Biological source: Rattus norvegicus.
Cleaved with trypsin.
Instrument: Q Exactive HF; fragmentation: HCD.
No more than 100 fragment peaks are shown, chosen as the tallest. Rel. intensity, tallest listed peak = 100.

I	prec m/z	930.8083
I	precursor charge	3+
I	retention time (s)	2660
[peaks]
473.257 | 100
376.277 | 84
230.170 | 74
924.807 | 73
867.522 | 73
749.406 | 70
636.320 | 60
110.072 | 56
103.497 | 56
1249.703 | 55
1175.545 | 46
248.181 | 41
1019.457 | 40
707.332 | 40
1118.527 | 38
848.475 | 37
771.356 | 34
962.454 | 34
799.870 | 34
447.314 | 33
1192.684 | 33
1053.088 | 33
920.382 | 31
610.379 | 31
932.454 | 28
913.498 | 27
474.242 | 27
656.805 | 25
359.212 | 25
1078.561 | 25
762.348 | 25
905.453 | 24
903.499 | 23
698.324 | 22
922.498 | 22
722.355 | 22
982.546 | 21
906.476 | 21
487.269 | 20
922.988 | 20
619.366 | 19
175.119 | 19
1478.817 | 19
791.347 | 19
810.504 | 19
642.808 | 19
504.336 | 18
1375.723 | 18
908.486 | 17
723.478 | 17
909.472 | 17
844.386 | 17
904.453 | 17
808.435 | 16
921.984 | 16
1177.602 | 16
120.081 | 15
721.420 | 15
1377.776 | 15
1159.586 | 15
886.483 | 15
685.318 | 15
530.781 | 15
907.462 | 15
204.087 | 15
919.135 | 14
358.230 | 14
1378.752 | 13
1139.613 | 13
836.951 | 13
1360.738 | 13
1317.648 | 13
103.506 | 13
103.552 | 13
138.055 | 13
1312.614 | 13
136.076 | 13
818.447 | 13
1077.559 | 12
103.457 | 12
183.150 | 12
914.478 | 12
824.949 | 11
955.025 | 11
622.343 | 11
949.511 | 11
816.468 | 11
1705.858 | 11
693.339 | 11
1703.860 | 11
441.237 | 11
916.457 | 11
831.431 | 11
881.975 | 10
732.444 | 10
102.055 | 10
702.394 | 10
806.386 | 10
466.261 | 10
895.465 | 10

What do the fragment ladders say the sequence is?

The precursor m/z of 930.8083 at charge 3+ translates to a neutral mass of 2789.403 Da.

y ions read from the C-terminal end; the starting point is water plus a proton (19.018):
y1 376.277: +357.259 = K(+229.16)
y2 447.314: +71.037 = A
y3 610.379: +163.065 = Y
y5 810.504: +200.125 = possibly L/I + S, or T + V (order not shown)
y6 867.522: +57.018 = G
y7 982.546: +115.024 = D
y9 1192.684: +210.138 = possibly L/I + P (order not shown)
y10 1249.703: +57.019 = G
y11 1377.776: +128.073 = Q
y12 1478.817: +101.041 = T
The last y ion falls 1311.59 short of MH+, which corresponds to residues not identified by this step

b series, N-terminal end first, starting from the mass of a proton (1.007):
b1 359.212: +358.205 = E with the terminal +229.16
b2 474.242: +115.030 = D
b(n) 791.347: +317.105 = possibly M + W (order not shown)
b(n) 920.382: +129.035 = E
b(n) 1019.457: +99.075 = V
b(n) 1118.527: +99.070 = V
b(n) 1175.545: +57.018 = G
b(n) 1312.614: +137.069 = H

That gives [+229.1629]-ED{317.105}EVVGHTQG{210.138}DG{200.125}YAK[+229.1629]; these steps do not settle the rest.

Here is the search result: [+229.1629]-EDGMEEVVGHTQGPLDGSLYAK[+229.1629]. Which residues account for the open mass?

The gap of 317.105 is GME, calculated 317.105.
The gap of 210.138 is PL, calculated 210.137.
The gap of 200.125 is SL, calculated 200.116.
Total: 2789.395 Da calculated, 2789.403 Da from the precursor.

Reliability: 0.99
Interpreted peaks: y1 376.28; y2 447.31; y3 610.38; y5 810.50; y6 867.52; y7 982.55; y9 1192.68; y10 1249.70; y11 1377.78; y12 1478.82; y13^2+ 808.44; y14^2+ 836.95; y15^2+ 886.48; b1 359.21; b2 474.24; b5 791.35; b6 920.38; b7 1019.46; b8 1118.53; b9 1175.55; b10 1312.61; b10^2+ 656.81; b11^2+ 707.33; b12^2+ 771.36; b13^2+ 799.87; b16^2+ 962.45; y11-17 1360.74; b11-18^2+ 698.32; b12-18^2+ 762.35; parent-18^3+ 924.81; imm. E 102.06; imm. H 110.07; imm. Y 136.08; tag ion 230.17